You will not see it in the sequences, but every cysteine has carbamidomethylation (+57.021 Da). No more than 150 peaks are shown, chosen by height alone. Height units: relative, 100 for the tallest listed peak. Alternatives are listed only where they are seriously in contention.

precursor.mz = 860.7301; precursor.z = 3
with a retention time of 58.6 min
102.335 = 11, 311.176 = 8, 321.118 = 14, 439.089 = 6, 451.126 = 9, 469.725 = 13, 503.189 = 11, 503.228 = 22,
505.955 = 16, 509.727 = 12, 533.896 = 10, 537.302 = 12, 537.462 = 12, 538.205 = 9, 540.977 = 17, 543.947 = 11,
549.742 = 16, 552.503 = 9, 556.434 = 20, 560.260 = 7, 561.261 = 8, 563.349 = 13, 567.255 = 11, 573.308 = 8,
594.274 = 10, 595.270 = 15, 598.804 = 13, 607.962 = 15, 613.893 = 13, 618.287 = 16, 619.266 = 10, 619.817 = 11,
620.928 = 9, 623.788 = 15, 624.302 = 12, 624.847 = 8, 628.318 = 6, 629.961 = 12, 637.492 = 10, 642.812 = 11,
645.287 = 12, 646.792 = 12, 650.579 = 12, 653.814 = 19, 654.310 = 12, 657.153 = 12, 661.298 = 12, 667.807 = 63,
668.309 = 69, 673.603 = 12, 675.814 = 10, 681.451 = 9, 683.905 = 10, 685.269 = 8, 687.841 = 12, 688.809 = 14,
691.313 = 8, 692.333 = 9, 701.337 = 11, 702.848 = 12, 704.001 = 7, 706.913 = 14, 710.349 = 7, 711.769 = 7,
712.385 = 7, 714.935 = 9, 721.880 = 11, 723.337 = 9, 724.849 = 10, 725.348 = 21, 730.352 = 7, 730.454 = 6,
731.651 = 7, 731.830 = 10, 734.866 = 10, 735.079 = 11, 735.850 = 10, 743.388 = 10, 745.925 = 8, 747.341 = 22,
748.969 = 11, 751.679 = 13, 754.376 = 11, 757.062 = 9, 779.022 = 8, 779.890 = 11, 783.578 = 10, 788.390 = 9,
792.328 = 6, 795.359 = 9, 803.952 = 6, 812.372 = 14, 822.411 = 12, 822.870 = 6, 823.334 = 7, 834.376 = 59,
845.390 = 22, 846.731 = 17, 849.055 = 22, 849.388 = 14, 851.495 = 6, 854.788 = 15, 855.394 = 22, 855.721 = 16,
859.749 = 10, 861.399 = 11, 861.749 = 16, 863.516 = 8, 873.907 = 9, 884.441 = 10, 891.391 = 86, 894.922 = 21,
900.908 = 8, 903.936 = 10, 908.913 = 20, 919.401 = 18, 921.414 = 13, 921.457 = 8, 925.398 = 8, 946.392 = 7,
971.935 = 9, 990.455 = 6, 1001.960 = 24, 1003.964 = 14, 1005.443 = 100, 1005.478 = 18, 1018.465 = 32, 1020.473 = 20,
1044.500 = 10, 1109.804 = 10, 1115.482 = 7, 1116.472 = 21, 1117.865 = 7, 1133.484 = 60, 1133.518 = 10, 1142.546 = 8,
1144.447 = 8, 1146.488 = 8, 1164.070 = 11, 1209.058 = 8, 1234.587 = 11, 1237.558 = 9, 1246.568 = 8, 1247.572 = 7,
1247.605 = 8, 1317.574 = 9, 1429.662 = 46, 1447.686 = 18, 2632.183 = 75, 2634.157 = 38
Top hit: YDSHPGYVVTNTLQNGSWGAEER
Match confidence: 0.90
Other possibilities: nothing close
Modifications: none
Formula: C112H162N32O39
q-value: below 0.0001
Source protein: Galectin (LOC116041161, A0A8C9Z7T9)
Measured neutral mass: 2579.168 Da
Order not fixed by the main ion series: D2-H4, P5-V8, N11-T12, G19-R23
Ions assigned:
m/z 561.261: y5
m/z 747.341: y6
m/z 834.376: y7
m/z 891.391: y8
m/z 1005.443: y9
m/z 503.228: y9(2+)
m/z 1133.484: y10
m/z 567.255: y10(2+)
m/z 1246.568: y11
m/z 623.788: y11(2+)
m/z 1209.058: y22(2+)
m/z 503.189: b4
m/z 919.401: b8
m/z 1018.465: b9
m/z 509.727: b9(2+)
m/z 560.260: b10(2+)
m/z 667.807: b12(2+)
m/z 1447.686: b13
m/z 788.390: b14(2+)
m/z 845.390: b15(2+)
m/z 873.907: b16(2+)
m/z 1115.482: y10-18
m/z 1116.472: y10-17
m/z 822.870: y15-17(2+)
m/z 1142.546: y21-18(2+)
m/z 1317.574: b12-17
m/z 1429.662: b13-18
m/z 908.913: b17-17(2+)
m/z 1001.960: b18-17(2+)
m/z 668.309: b12(2+) 13C
m/z 1247.572: y11 13C

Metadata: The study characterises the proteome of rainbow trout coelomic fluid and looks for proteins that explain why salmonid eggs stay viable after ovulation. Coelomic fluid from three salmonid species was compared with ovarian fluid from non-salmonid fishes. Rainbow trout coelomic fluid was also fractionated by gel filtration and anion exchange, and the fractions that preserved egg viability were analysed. Protease for the digest: trypsin. The measurements were made on timsTOF Pro.